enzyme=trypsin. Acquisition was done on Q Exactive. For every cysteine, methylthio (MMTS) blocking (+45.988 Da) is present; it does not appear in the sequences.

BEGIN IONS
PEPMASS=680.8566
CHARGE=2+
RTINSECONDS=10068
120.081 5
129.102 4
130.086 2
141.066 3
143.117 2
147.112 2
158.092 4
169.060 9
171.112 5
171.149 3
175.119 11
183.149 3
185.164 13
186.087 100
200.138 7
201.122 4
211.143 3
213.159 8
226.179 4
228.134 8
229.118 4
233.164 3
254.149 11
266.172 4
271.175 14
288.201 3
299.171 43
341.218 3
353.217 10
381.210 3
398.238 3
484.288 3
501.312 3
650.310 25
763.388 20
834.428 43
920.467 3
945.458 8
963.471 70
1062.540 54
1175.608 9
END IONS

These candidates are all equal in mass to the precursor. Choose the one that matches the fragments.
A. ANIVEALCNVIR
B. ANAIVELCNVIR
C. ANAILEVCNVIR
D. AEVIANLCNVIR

A fits best.

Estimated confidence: high
Annotation: 186.087 [b2], 963.471 [y8], 1062.540 [y9], 299.171 [b3], 834.428 [y7], 650.310 [y5], 763.388 [y6], 271.175 [a3], 185.164 [internal-IV-CO], 175.119 [y1], 169.060 [b2-NH3], 213.159 [internal-IV], 945.458 [y8-H2O], 228.134 [internal-NI], 200.138 [internal-NI-CO], 201.122 [internal-VE-CO], 229.118 [internal-VE], 158.092 [a2], 501.312 [y4], 288.201 [y2], 484.288 [y4-NH3], 381.210 [b4-NH3], 398.238 [b4]